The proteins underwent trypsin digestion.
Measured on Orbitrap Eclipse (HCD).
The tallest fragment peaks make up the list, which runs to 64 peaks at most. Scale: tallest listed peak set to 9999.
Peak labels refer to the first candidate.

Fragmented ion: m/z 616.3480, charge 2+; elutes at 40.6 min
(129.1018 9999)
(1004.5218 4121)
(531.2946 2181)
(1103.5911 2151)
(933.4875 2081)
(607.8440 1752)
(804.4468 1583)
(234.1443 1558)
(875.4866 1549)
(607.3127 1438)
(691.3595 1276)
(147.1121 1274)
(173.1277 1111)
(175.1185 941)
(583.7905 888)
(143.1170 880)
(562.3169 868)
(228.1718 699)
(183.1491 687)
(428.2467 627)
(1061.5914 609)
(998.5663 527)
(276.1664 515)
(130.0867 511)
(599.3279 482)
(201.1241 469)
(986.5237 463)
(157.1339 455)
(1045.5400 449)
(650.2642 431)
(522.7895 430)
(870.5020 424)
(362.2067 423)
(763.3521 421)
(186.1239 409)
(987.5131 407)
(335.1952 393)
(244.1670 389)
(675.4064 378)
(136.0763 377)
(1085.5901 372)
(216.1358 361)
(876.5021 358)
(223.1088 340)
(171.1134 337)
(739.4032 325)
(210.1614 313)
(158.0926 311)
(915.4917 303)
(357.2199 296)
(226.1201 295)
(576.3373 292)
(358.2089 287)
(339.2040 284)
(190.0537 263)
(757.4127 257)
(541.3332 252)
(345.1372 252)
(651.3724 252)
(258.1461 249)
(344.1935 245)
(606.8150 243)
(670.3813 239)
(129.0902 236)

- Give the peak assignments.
  y1 = 147.1121, y2 = 234.1443, y3 = 362.2067, y5 = 562.3169, y6 = 691.3595, y7 = 804.4468, y8 = 875.4866, y9 = 1004.5218, y10 = 1103.5911, b2 = 228.1718, b3 = 357.2199, b4 = 428.2467, b5 = 541.3332, b6 = 670.3813, b7 = 757.4127, b8 = 870.5020, b9 = 998.5663, b10 = 1085.5901, y1-18 = 129.1018, y1-17 = 130.0867, y2-18 = 216.1358, y3-18 = 344.1935, y9-18 = 986.5237, y9-17 = 987.5131, b2-18 = 210.1614, b3-18 = 339.2040, b7-18 = 739.4032, prec-17(2+) = 607.8440, internal-SL-28 = 173.1277, internal-SL = 201.1241

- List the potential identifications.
  1) KVEALESLQSK	0.99

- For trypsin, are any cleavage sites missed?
  1, C-terminal to K1.

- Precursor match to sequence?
  By calculation the m/z is 616.3483, which means an error of -0.4 ppm.

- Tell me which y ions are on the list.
  y1, y2, y3, y5, y6, y7, y8, y9 and y10.